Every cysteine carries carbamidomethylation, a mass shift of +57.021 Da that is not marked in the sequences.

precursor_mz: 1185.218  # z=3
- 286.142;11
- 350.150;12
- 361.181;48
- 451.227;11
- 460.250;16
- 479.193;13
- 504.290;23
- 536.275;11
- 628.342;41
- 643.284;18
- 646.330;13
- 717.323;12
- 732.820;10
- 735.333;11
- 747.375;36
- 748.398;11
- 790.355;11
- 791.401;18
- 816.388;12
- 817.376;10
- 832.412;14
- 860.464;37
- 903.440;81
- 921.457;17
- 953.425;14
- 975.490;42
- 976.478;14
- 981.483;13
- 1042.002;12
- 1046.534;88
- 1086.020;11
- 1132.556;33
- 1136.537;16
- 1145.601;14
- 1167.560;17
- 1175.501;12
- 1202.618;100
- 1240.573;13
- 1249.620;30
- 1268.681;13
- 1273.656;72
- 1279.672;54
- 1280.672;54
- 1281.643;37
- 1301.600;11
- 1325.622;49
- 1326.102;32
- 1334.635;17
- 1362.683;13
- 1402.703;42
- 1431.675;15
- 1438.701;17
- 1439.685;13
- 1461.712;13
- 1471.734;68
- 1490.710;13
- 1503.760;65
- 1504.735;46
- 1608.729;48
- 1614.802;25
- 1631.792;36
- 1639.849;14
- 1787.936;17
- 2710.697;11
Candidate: LFKDPCAAPN(deam)EGFCSAGVQTEAGVADLTWVGER - 0.95
Modified residues: deamidation on N10 | Calculated mass: 3552.6290 Da | Matched intensity: 49% | Source protein: Methylosome protein WDR77 (WDR77, Q9BQA1) | Taxon: Homo sapiens | Neutral mass: 3552.632 Da
Ion assignments: [(1202.618, "y11"), (1046.534, "y9"), (903.440, "b8"), (1273.656, "y12"), (1503.760, "y14"), (361.181, "y3"), (975.490, "y8"), (1402.703, "y13"), (860.464, "y7"), (747.375, "y6"), (1631.792, "y15"), (1326.102, "y25++"), (1614.802, "y15-NH3"), (504.290, "b4"), (921.457, "y18-NH3++"), (460.250, "y4"), (832.412, "b7"), (953.425, "b18-NH3++"), (1145.601, "y10"), (646.330, "y5"), (1301.600, "b12"), (286.142, "int VAD")]

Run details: The sample originates from Homo sapiens. Conditions of this sample: run type: fraction series; strain: Hep3B; material: cells; health: hepatocellular carcinoma; method: Q Exactive, data-dependent LC-MS/MS; fraction: fraction 8. Fragmentation was done with HCD.